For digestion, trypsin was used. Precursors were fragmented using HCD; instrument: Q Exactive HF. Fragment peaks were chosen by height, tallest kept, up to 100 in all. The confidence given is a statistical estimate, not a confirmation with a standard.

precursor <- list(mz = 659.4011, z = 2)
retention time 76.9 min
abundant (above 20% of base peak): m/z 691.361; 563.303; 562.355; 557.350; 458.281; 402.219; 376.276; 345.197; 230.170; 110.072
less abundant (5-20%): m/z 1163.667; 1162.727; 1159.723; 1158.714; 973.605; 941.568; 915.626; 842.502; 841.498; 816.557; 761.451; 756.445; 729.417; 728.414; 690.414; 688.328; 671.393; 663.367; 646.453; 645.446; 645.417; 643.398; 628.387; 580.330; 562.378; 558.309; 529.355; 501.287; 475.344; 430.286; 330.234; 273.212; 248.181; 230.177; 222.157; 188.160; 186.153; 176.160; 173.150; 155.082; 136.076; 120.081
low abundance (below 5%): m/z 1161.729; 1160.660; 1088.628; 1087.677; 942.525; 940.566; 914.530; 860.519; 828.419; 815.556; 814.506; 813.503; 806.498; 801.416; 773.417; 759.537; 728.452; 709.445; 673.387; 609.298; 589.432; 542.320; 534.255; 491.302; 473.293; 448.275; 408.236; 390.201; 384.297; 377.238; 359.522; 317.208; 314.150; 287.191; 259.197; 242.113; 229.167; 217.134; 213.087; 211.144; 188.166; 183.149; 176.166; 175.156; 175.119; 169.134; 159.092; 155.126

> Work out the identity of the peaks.
imm. W at 159.092, intact tag at 230.170, b1 at 345.197, y1 at 376.276, a2 at 430.286, b2 at 458.281, a3 at 529.355, b3 at 557.350, y2 at 562.355, b4 at 628.387, y3-NH3 at 673.387, y3 at 690.414, a5 at 728.452, b5 at 756.445, y4 at 761.451, y5 at 860.519, a6 at 914.530, b6 at 942.525, y6 at 973.605

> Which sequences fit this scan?
#1 [+229.1629]-DLVAQWK[+229.1629]: almost certain
Further peaks fit a co-eluting peptide: [+229.1629]-GDVGLGLVK[+229.1629] (2+, m/z 658.42): b2 at 402.219, y2 at 475.344, b3 at 501.287, b4 at 558.309, y4 at 645.446, b5 at 671.393, b6 at 728.414, y6 at 815.556, b7 at 841.498, b8 at 940.566